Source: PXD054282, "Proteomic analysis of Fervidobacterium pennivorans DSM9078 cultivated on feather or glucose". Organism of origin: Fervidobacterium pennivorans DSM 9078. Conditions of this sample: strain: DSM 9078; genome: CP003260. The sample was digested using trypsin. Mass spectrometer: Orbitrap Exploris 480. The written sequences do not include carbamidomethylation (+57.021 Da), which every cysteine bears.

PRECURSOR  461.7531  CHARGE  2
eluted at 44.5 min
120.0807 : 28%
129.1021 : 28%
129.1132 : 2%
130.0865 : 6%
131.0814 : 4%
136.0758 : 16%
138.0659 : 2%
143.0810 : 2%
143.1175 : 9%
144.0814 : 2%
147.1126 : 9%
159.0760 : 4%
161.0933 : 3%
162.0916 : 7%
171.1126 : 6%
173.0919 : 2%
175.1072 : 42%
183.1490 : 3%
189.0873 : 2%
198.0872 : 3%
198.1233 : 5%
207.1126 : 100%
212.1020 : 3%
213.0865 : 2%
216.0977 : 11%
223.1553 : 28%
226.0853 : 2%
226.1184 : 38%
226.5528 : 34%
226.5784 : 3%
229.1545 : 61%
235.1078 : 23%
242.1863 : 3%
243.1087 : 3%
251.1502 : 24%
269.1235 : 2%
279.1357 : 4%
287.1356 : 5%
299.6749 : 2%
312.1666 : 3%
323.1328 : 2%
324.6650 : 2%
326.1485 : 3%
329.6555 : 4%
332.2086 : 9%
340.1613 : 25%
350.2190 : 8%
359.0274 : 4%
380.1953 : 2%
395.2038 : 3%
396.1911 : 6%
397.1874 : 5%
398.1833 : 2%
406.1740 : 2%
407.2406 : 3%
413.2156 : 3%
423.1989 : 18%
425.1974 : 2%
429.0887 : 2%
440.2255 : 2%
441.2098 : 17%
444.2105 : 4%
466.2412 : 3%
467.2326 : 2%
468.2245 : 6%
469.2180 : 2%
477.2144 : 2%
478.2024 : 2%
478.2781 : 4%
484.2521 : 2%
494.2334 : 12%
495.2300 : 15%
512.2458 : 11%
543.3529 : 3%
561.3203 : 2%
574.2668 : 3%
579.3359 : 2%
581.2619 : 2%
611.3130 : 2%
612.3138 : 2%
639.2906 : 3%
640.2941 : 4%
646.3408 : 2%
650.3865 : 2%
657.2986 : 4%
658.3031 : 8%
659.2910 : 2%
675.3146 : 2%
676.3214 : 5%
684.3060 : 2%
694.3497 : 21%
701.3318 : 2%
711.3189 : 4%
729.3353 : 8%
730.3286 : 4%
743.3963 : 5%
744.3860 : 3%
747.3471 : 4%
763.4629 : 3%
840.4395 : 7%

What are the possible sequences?
HIVGATDPL (98%)

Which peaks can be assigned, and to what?
223.1553 is a_2 | 229.1545 is y_2 | 251.1502 is b_2 | 332.2086 is b_3-18 | 350.2190 is b_3 | 407.2406 is b_4 | 478.2781 is b_5 | 561.3203 is b_6-18 | 694.3497 is b_7

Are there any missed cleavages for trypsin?
None.